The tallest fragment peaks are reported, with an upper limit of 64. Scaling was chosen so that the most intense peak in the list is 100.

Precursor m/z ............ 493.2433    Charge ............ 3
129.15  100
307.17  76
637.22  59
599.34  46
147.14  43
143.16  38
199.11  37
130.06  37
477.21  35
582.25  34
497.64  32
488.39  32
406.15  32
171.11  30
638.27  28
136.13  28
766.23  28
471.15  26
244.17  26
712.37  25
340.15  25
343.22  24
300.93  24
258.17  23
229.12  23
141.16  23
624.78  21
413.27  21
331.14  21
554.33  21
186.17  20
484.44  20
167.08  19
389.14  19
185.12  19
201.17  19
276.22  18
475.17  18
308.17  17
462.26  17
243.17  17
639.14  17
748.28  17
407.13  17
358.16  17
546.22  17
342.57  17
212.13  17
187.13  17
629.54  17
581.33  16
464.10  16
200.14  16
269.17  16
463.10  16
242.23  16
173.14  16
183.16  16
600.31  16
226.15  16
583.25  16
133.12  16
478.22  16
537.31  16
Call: IKNENIEC[Carbamidomethyl]AVC[Carbamidomethyl]K
Reliability: confident
Chemical formula: C60H104N18O21S2 | Precursor error: +1.1 ppm | Bonds covered: 9 of 11 | Stretches of unproven order: I1-K2, N3-E4
Peak identities: 129.15 [y1-H2O+], 147.14 [y1+], 242.23 [b2+], 243.17 [b4++], 307.17 [y2+], 389.14 [y3-NH3+], 406.15 [y3+], 477.21 [y4+], 497.64 [y8++], 582.25 [b5-NH3+], 583.25 [b5-NH3+ M+1], 599.34 [b5+], 600.31 [b5+ M+1], 637.22 [y5+], 638.27 [y5+ M+1], 712.37 [b6+], 766.23 [y6+]

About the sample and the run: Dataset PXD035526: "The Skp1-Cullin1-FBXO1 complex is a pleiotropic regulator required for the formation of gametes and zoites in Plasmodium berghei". This sample is of Plasmodium berghei anka origin. Sample conditions: strain: ANKA; extract: anti-HA co-immunoprecipitation. Fragments were measured at unit resolution, so match them within 0.5 m/z.